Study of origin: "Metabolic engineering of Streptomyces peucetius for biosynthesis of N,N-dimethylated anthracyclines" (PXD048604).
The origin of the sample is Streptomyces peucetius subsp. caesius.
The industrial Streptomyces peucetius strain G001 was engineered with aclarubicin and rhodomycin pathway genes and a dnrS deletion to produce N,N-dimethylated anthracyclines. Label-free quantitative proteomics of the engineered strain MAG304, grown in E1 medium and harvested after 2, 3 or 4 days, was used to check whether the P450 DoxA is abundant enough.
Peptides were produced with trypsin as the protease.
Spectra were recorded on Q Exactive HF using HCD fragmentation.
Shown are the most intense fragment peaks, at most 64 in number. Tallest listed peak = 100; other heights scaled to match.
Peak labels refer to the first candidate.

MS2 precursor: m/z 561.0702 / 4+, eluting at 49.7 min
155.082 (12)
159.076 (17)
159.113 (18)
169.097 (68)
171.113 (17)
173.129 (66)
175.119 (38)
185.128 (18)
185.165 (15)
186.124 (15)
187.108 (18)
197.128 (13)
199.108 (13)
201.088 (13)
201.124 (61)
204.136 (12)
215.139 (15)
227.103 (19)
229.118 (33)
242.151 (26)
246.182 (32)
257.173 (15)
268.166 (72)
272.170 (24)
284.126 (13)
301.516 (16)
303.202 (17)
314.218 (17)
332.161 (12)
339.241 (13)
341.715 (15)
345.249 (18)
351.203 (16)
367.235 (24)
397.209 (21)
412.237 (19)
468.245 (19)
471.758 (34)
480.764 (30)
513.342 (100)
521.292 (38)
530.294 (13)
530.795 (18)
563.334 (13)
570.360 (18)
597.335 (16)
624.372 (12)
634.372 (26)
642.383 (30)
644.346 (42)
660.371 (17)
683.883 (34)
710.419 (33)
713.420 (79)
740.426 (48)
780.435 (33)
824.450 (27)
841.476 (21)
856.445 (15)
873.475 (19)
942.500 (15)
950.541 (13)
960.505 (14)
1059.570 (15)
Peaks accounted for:
ion	m/z
internal SV-CO	159.113
internal PA	169.097
internal GI	171.113
y3(2+)	173.129
internal SV	187.108
internal PE-CO	199.108
internal AE	201.088
internal ID-CO	201.124
internal PE	227.103
internal ID	229.118
internal LQ	242.151
y2	246.182
y5(2+)	257.173
internal PAV	268.166
internal PEG	284.126
b2	314.218
y3	345.249
internal PAVV	367.235
internal PEGI	397.209
y8-H2O(2+)	412.237
b8-H2O(2+)	471.758
b8(2+)	480.764
y5	513.342
b9-H2O(2+)	521.292
b9(2+)	530.294
b5	597.335
y6-H2O	624.372
y6	642.383
b11(2+)	644.346
b6	710.419
y7	713.420
y8-NH3	824.450
y8	841.476
b7-NH3	856.445
b7	873.475
b8-H2O	942.500
b8	960.505
b9	1059.570
Peptide call: K(+57.02)KPEGIYSVIDLQAEPAVVK
Certainty: 0.60
Not ruled out: (+57.02)-KKPEGIYSVIDLQAEPAVVK, 0.25; KK(+57.02)PEGIYSVIDLQAEPAVVK, 0.05
Species: Streptomyces peucetius